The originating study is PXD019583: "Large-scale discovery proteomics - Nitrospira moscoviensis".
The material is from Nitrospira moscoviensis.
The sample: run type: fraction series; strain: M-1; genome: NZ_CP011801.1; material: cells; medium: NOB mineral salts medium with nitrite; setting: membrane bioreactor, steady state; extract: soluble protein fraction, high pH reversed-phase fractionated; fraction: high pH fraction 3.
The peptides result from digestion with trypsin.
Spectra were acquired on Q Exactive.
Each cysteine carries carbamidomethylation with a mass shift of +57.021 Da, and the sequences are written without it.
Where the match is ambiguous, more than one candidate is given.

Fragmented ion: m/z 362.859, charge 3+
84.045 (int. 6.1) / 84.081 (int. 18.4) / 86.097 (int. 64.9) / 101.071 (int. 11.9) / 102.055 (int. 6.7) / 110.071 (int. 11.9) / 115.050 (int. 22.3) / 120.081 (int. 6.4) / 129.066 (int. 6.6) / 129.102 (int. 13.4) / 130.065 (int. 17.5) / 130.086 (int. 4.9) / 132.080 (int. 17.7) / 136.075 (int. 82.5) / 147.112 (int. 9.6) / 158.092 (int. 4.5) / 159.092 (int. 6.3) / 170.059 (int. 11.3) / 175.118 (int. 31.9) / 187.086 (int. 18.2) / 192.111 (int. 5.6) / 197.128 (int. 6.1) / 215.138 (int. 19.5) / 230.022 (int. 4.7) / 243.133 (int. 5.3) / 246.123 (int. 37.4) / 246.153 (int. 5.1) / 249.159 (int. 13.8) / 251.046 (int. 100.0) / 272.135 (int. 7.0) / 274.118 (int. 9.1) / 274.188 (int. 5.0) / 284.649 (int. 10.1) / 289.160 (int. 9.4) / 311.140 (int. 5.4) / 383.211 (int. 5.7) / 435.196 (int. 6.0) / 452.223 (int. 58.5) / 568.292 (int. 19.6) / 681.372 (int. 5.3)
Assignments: y1+ = 175.118 | y2+ = 246.153 | y3+ = 383.211 | y3++ = 192.111 | y6+ = 568.292 | y6++ = 284.649 | y7+ = 681.372 | y1-NH3+ = 158.092 | a2+ = 249.159 | imm(E-H2O) = 84.045 | imm(L/I) = 86.097 | imm(E) = 102.055 | imm(H) = 110.071 | imm(Y) = 136.075
Candidate peptides:
1) YLELGGAHAR | secure, 99%
Chemical formula: C48H75N15O14; Matched intensity: 38%; Cleavages seen: 5 of 9; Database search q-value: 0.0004; Neutral mass: 1085.555 Da; Order not shown by the fragments: Y1-E3, G5-A7